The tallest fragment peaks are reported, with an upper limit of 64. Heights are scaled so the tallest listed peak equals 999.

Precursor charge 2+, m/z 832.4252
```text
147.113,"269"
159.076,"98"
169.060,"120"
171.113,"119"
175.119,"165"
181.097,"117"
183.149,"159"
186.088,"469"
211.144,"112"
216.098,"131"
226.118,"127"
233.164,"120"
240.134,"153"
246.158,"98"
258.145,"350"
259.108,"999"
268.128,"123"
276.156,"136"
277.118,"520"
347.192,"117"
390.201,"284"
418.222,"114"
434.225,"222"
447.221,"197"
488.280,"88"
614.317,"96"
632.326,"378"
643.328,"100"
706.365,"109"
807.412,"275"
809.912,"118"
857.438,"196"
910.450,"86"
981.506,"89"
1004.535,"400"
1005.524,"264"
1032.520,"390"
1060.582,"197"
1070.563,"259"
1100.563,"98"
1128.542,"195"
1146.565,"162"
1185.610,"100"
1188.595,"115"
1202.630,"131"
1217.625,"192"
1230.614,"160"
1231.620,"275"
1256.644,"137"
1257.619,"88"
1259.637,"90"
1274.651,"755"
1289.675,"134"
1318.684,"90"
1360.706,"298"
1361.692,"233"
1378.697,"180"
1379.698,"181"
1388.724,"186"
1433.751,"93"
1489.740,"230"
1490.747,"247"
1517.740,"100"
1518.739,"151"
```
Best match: (ac)-SFLGFGRPQPTSAEK, 99%
PTMs: acetylation on the N-terminus; Molecular formula: C75H114N20O23; Theoretical neutral mass: 1662.8366 Da; Mass error: -0.4 ppm; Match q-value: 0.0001; Protein match: Mitochondrial import inner membrane translocase subunit (MMYC01_201780, A0A175VY04); Location: 2-16; Species: Madurella mycetomatis
Peak annotations:
```text
147.113,"269" [y_1]
159.076,"98" [int(SA)]
169.060,"120" [unassigned]
171.113,"119" [int(LG)]
175.119,"165" [unassigned]
181.097,"117" [unassigned]
183.149,"159" [unassigned]
186.088,"469" [unassigned]
211.144,"112" [unassigned]
216.098,"131" [unassigned]
226.118,"127" [int(PQ)]
233.164,"120" [unassigned]
240.134,"153" [unassigned]
246.158,"98" [unassigned]
258.145,"350" [y_2-18]
259.108,"999" [b_2-18]
268.128,"123" [unassigned]
276.156,"136" [y_2]
277.118,"520" [b_2]
347.192,"117" [y_3]
390.201,"284" [b_3]
418.222,"114" [int(GFGR)]
434.225,"222" [y_4]
447.221,"197" [b_4]
488.280,"88" [unassigned]
614.317,"96" [y_6-18]
632.326,"378" [y_6]
643.328,"100" [unassigned]
706.365,"109" [unassigned]
807.412,"275" [b_7]
809.912,"118" [unassigned]
857.438,"196" [y_8]
910.450,"86" [unassigned]
981.506,"89" [unassigned]
1004.535,"400" [a_9]
1005.524,"264" [unassigned]
1032.520,"390" [b_9]
1060.582,"197" [unassigned]
1070.563,"259" [y_10]
1100.563,"98" [unassigned]
1128.542,"195" [unassigned]
1146.565,"162" [unassigned]
1185.610,"100" [unassigned]
1188.595,"115" [unassigned]
1202.630,"131" [a_11]
1217.625,"192" [y_11]
1230.614,"160" [b_11]
1231.620,"275" [unassigned]
1256.644,"137" [y_12-18]
1257.619,"88" [y_12-17]
1259.637,"90" [unassigned]
1274.651,"755" [y_12]
1289.675,"134" [unassigned]
1318.684,"90" [unassigned]
1360.706,"298" [unassigned]
1361.692,"233" [unassigned]
1378.697,"180" [unassigned]
1379.698,"181" [unassigned]
1388.724,"186" [unassigned]
1433.751,"93" [unassigned]
1489.740,"230" [a_14]
1490.747,"247" [a_14 13C]
1517.740,"100" [b_14]
1518.739,"151" [b_14 13C]
```

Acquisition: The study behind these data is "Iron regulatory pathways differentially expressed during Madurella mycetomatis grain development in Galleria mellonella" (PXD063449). Sample origin: Madurella mycetomatis. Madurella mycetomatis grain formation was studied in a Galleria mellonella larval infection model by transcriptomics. Conditions of this sample: strain: MM55; material: mycelia; treatment: iron limitation; time: 7 days; medium: iron-deplete yeast nitrogen base with glucose and glutamine, pH 6.5; extract: SDS lysate, FASP tryptic digest. Digestion protease: trypsin. Fragmentation: HCD; instrument: Q Exactive.